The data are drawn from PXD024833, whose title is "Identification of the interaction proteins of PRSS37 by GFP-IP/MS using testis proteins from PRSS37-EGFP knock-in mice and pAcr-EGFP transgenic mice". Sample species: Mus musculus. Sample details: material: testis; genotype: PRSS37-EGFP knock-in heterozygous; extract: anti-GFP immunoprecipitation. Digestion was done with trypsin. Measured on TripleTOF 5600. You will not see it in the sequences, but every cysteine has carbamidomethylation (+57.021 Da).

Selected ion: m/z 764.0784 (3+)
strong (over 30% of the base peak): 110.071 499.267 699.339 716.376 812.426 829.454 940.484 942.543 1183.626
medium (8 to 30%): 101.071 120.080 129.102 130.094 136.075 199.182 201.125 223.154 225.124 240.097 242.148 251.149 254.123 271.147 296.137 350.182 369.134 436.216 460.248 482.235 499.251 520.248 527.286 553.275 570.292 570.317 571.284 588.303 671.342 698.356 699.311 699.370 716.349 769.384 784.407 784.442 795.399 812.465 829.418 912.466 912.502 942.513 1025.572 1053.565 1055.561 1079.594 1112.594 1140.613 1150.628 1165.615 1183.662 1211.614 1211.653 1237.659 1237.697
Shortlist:
- NRLDAELQLSAHLIQQEVGR	99%
Elemental formula: C97H164N32O32
Calculated monoisotopic mass: 2289.2189 Da
Precursor error: -2.4 ppm
Intensity explained: 62%
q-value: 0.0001
Protein: Coiled-coil alpha-helical rod protein 1 (Cchcr1, Q8K2I2)
Species: Mus musculus
Explained peaks: 101.071: Q immonium, 110.071: H immonium, 201.125: int(LS), 223.154: int(HL-CO), 242.148: int(LQ), 251.149: int(HL), 254.123: b2-NH3, 271.147: b2, 296.137: int(SAH), 460.248: y4, 482.235: b4-NH3, 499.251: int(IQQE), 499.267: b4, 527.286: b9(2+), 553.275: b5-NH3, 570.292: b5, 571.284: y5-NH3, 588.303: y5, 671.342: a6, 698.356: y6-H2O, 699.339: b6, 716.376: y6, 795.399: b7-NH3, 812.426: b7, 829.454: y7, 940.484: b8, 942.543: y8, 1025.572: a9, 1053.565: b9, 1079.594: y9, 1140.613: b10, 1150.628: y10, 1211.653: b11, 1237.659: y11